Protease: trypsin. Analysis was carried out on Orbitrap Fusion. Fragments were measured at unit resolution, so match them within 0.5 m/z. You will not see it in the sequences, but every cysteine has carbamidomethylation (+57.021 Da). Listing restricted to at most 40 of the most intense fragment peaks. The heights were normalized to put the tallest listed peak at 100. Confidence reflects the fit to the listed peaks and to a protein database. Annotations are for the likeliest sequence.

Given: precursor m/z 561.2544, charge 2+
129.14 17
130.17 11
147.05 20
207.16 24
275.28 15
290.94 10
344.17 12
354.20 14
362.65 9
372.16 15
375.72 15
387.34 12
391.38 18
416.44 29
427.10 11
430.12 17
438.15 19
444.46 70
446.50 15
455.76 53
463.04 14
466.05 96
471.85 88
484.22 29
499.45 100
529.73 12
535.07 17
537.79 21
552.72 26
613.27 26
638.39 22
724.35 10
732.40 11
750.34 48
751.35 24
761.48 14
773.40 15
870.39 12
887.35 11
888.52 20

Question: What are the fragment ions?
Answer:
147.05 y1 +K
484.22 y4 +YSS
613.27 y5 +E
750.34 y6 +H
375.72 y6++
887.35 y7 +H
444.46 y7++
372.16 b3 +SFH
638.39 b5 +HE
129.14 y1-H2O
354.20 b3-H2O
207.16 a2
344.17 a3
870.39 b7-H2O or y7-NH3
751.35 y6 isotope

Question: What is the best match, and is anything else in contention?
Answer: SFHHEYSSK
Estimated probability: 99%
Close rivals: none close